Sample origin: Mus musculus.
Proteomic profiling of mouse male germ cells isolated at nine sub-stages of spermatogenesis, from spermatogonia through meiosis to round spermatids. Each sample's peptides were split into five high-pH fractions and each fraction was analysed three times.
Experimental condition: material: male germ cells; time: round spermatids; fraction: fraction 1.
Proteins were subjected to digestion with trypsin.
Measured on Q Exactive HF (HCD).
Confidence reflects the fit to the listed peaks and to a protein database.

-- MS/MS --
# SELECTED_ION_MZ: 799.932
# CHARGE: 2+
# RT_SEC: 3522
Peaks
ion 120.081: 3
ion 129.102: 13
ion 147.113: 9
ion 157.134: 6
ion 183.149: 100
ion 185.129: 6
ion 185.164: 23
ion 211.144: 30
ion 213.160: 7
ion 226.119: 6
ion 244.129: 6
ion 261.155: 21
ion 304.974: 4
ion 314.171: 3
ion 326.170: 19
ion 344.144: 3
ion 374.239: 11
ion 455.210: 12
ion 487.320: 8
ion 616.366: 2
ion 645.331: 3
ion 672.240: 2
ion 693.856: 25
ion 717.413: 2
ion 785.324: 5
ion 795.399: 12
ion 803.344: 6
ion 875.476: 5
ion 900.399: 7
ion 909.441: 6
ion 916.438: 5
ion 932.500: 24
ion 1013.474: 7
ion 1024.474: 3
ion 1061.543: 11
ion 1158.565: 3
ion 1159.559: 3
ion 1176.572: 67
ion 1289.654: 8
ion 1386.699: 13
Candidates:
1. LVPIN(deam)EGGTTELLNK (confident)
PTMs: deamidation on N5
Formula: C70H119N17O25
Monoisotopic mass: 1597.8563 Da
Intensity explained: 84%
Cleavages seen: 12 of 14
Taxon: Mus musculus
Measured neutral mass: 1597.849 Da
Annotated peaks: 129.102 is y1-H2O | 147.113 is y1 | 183.149 is int. PI-CO | 185.164 is a2 | 211.144 is int. PI | 213.160 is b2 | 244.129 is y2-NH3 | 261.155 is y2 | 326.170 is int. PIN(deam) | 374.239 is y3 | 455.210 is int. PIN(deam)E | 487.320 is y4 | 616.366 is y5 | 645.331 is y12++ | 693.856 is y13++ | 717.413 is y6 | 875.476 is y8 | 932.500 is y9 | 1061.543 is y10 | 1158.565 is y11-H2O | 1159.559 is y11-H2O isotope | 1176.572 is y11 | 1289.654 is y12 | 1386.699 is y13